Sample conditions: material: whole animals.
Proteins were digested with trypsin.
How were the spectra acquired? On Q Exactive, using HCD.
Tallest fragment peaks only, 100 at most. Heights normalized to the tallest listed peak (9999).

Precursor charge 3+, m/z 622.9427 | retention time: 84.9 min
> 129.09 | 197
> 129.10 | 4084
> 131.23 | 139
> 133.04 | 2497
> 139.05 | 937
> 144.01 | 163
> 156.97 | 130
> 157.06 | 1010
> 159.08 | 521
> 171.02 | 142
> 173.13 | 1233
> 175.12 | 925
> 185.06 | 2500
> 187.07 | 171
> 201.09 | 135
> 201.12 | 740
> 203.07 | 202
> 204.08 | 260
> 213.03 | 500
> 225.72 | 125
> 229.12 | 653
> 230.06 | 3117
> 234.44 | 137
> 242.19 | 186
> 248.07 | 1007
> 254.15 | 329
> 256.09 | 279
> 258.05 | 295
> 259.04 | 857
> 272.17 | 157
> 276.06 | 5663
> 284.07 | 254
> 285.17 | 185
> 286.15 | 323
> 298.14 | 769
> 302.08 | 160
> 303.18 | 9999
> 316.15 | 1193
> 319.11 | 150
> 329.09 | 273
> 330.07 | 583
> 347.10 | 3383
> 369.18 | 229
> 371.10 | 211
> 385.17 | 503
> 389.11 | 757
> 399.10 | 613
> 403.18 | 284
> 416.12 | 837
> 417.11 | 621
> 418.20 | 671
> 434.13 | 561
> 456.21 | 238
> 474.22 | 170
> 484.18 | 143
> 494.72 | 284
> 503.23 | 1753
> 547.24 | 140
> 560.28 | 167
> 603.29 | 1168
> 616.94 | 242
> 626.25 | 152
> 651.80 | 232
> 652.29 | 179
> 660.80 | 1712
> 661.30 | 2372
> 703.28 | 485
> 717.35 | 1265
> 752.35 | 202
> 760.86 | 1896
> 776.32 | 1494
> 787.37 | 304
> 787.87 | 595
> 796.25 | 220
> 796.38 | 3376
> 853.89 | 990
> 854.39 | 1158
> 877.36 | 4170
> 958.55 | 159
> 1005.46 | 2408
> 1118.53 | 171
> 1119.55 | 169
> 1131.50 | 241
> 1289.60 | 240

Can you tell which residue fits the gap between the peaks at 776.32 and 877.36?
The separation is 101.04, consistent with threonine (T) at residue mass 101.05.

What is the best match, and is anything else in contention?
  C[Carbamidomethyl]DASLDSIKTDNEDQR - 99%

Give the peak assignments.
133.04: a(1) | 159.08: internal AS | 173.13: internal SL-CO | 175.12: y(1) | 185.06: internal DS-H2O | 187.07: internal DA | 201.12: internal SL | 203.07: internal DS | 229.12: internal LD | 242.19: internal IK | 248.07: a(2) | 258.05: b(2)-H2O | 276.06: b(2) | 285.17: y(2)-H2O | 286.15: y(2)-NH3 | 298.14: internal SLD-H2O | 303.18: y(2) | 316.15: internal SLD | 319.11: a(3) | 329.09: b(3)-H2O | 347.10: b(3) | 403.18: internal SLDS | 416.12: b(4)-H2O | 418.20: y(3) | 434.13: b(4) | 494.72: y(8)-NH3^2+ | 503.23: y(8)^2+ | 547.24: y(4) | 603.29: y(10)^2+ | 616.94: prec-H2O^3+ | 651.80: y(11)-H2O^2+ | 652.29: y(11)-NH3^2+ | 660.80: y(11)^2+ | 717.35: y(12)^2+ | 752.35: y(13)-NH3^2+ | 760.86: y(13)^2+ | 776.32: y(6) | 787.37: y(14)-H2O^2+ | 787.87: y(14)-NH3^2+ | 796.38: y(14)^2+ | 853.89: y(15)^2+ | 854.39: y(15)^2+ isotope | 877.36: y(7) | 1005.46: y(8) | 1118.53: y(9)

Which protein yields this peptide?
Heat shock protein 60 (TRIADDRAFT_54071, B3RR11, Trichoplax adhaerens), residues 448 to 463.

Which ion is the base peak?
The ion at m/z 303.18 is y(2), corresponding to the last 2 residues (QR), charge 1+.